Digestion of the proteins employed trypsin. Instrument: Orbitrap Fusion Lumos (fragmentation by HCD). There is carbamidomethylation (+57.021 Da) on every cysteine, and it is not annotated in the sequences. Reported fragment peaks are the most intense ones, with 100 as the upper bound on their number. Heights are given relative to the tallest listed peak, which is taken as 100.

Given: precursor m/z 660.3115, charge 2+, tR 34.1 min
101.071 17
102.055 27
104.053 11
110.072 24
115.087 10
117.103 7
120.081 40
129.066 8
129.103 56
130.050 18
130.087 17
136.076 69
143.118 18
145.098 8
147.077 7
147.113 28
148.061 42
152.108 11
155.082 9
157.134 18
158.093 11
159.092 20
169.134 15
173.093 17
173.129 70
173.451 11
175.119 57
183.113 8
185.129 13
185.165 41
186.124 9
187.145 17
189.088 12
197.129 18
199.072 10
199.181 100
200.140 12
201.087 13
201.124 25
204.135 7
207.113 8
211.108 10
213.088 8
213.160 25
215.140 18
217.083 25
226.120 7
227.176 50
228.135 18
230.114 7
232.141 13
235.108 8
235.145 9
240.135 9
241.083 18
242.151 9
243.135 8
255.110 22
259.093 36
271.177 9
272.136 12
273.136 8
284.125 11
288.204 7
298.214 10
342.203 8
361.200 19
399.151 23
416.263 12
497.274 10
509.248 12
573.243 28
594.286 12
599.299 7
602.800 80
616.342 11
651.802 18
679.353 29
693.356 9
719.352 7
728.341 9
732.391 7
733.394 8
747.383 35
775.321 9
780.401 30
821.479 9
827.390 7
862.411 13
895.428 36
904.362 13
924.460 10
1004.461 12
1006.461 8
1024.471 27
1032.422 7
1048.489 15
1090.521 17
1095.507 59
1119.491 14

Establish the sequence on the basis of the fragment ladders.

With a charge of 2+, the precursor at m/z 660.3115 amounts to 1318.608 Da as a neutral molecule.

y series read C-terminus first; origin at water plus a proton (19.018):
y1 175.119: +156.101 = R
y2 288.204: +113.085 = L/I
y3 416.263: +128.059 = Q
y5 616.342: +200.079 = maybe A + E; order not shown
y6 747.383: +131.041 = M
y7 862.411: +115.028 = D
y8 1048.489: +186.078 = W
Delta mass, final y ion to intact peptide (MH+): 271.13 = maybe D + R; order not shown

b ladder as read from the N-terminus, with a proton (1.007) as the base:
b2 272.136: +271.129 = maybe D + R; order not shown
b4 573.243: +301.107 = maybe D + W; order not shown
b6 775.321: +202.078 = maybe A + M, or D + S, or T + T; order not shown
b7 904.362: +129.041 = E
b8 1032.422: +128.060 = Q
Gap between the last b ion and the whole peptide (MH+, less water): 269.18 = maybe L/I + R; order not shown

Joining the ladders at b 775.321 and y 616.342: 71.04 = A

Reading, N- to C-terminus: <271.129>WDMAEQLR (unresolved stretches are given as masses). I and L are not distinguished.

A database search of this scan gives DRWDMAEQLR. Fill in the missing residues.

- DR: calculated 271.128, observed 271.129
Whole peptide: calculated 1318.609 Da, measured 1318.608.

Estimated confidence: 0.99
Peak identities: imm(Q) at 101.07; imm(E) at 102.06; imm(M) at 104.05; y1-NH3 at 158.09; imm(W) at 159.09; y1 at 175.12; b2-NH3 at 255.11; y2-NH3 at 271.18; b2 at 272.14; y2 at 288.20; y3 at 416.26; b4 at 573.24; y9-NH3(2+) at 594.29; y9(2+) at 602.80; y5 at 616.34; p-NH3(2+) at 651.80; y6 at 747.38; b6 at 775.32; y7 at 862.41; b7 at 904.36; b8 at 1032.42; y8 at 1048.49